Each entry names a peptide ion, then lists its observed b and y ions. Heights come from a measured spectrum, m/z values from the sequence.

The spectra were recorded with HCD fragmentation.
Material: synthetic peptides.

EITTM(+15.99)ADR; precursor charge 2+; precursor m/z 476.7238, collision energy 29
175.1190 36 y1
243.1339 15 b2
290.1459 10 y2
305.1367 26 y5²⁺
355.6605 31 y6²⁺
361.1830 42 y3
508.2184 65 y4
609.2661 53 y5
710.3138 100 y6

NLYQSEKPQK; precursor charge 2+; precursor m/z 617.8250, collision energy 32
147.1128 13 y1
228.1343 87 b2
275.1714 4 y2
358.7005 1 y6²⁺
372.2242 70 y3
391.1976 55 b3
422.7298 7 y7²⁺
500.3191 28 y4
504.2614 70 y8²⁺
519.2562 5 b4
560.8035 16 y9²⁺
606.2882 3 b5
629.3617 13 y5
716.3937 75 y6
735.3308 3 b6
844.4523 56 y7
863.4258 1 b7
960.4785 1 b8
1007.5156 100 y8
1088.5371 3 b9
1120.5997 1 y9

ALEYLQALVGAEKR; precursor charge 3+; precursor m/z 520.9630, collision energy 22
175.1190 1 y1
185.1284 23 b2
280.6612 1 y5²⁺
303.2139 1 y2
314.1711 5 b3
330.1954 1 y6²⁺
386.7374 1 y7²⁺
422.2560 3 y8²⁺
477.2344 1 b4
486.2853 7 y9²⁺
503.2936 1 y4
542.8273 12 y10²⁺
560.3151 5 y5
590.3184 1 b5
624.3589 35 y11²⁺
659.3835 3 y6
688.8802 100 y12²⁺
718.3770 1 b6
745.4223 4 y13²⁺
772.4676 1 y7
789.4141 1 b7
843.5047 1 y8
902.4982 1 b8
971.5632 1 y9

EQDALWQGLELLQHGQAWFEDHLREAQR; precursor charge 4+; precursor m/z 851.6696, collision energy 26
175.1190 3 y1
258.1085 18 b2
373.1354 8 b3
374.2146 2 y3
444.1725 16 b4
455.2543 23 y7²⁺
503.2572 1 y4
512.7678 3 y8²⁺
557.2566 17 b5
627.3030 4 y15³⁺
650.8233 3 y10²⁺
659.3583 1 y5
669.9893 2 y16³⁺
707.6840 7 y17³⁺
743.3359 7 b6
743.8629 2 y11²⁺
745.3787 8 y18³⁺
779.3815 4 y12²⁺
788.3928 12 y19³⁺
826.0875 8 y20³⁺
831.4177 2 b14²⁺
843.4108 13 y13²⁺
845.0947 85 y21³⁺
871.3945 3 b7
871.9215 15 y14²⁺
887.7809 57 y22³⁺
940.4510 14 y15²⁺
949.8073 100 y23³⁺
987.5020 25 y24³⁺
1004.4802 9 y16²⁺
1011.1810 8 y25³⁺
1049.5233 19 y26³⁺
1061.0223 6 y17²⁺
1117.5643 4 y18²⁺
1182.0856 4 y19²⁺
1267.1384 8 y21²⁺
1331.1677 3 y22²⁺

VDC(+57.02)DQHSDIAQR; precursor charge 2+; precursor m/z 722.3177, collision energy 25
175.1190 9 y1
303.1775 6 y2
374.2146 14 y3
487.2987 22 y4
602.3256 6 y5
615.2700 100 y10²⁺
618.2188 11 b5
672.7835 24 y11²⁺
689.3577 30 y6
755.2777 18 b6
826.4166 27 y7
842.3098 4 b7
954.4752 14 y8
957.3367 12 b8
1069.5021 8 y9
1070.4208 14 b9
1141.4579 5 b10
1269.5165 5 b11

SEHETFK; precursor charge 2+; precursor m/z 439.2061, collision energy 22
147.1128 15 y1
217.0819 25 b2
294.1812 5 y2
331.1689 100 y5²⁺
354.1408 10 b3
395.2289 9 y3
395.6901 11 y6²⁺
483.1834 8 b4
524.2715 18 y4
584.2311 10 b5
661.3304 59 y5
731.2995 11 b6
790.3730 2 y6

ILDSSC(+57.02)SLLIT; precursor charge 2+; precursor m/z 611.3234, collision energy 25
120.0655 42 y1
227.1754 54 b2
233.1496 50 y2
342.2024 11 b3
346.2336 9 y3
763.3291 30 b7
876.4131 97 b8
989.4972 100 b9
1108.5554 7 y10

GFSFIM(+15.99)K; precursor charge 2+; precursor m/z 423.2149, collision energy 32
147.1128 17 y1
205.0972 50 b2
277.6540 2 y4²⁺
292.1292 10 b3
294.1482 100 y2
321.1700 1 y5²⁺
394.7042 1 y6²⁺
407.2323 64 y3
554.3007 23 y4
641.3327 66 y5

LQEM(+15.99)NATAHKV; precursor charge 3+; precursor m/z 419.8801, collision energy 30
118.0863 36 y1
242.1499 47 b2
246.1812 88 y2
371.1925 23 b3
383.2401 67 y3
444.2238 16 y8²⁺
454.2773 60 y4
508.7451 14 y9²⁺
555.3250 100 y5
572.7744 13 y10²⁺
626.3621 25 y6
632.2708 20 b5
740.4050 38 y7

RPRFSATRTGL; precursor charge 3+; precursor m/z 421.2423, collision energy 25
132.1019 20 y1
189.1234 17 y2
205.6348 24 b3²⁺
254.1611 5 b2
279.1690 9 b4²⁺
290.1711 5 y3
322.6850 8 b5²⁺
353.1981 7 y7²⁺
358.2036 5 b6²⁺
446.2722 5 y4
504.7829 10 y9²⁺
547.3198 40 y5
553.3093 100 y10²⁺
618.3569 31 y6
705.3890 21 y7
852.4574 15 y8

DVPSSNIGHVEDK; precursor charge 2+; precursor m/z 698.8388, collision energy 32
147.1128 10 y1
262.1397 10 y2
490.2508 8 y4
543.2647 11 y10²⁺
591.7911 100 y11²⁺
684.3311 20 y6
911.4581 8 y8
998.4902 11 y9
1085.5222 18 y10
1182.5750 19 y11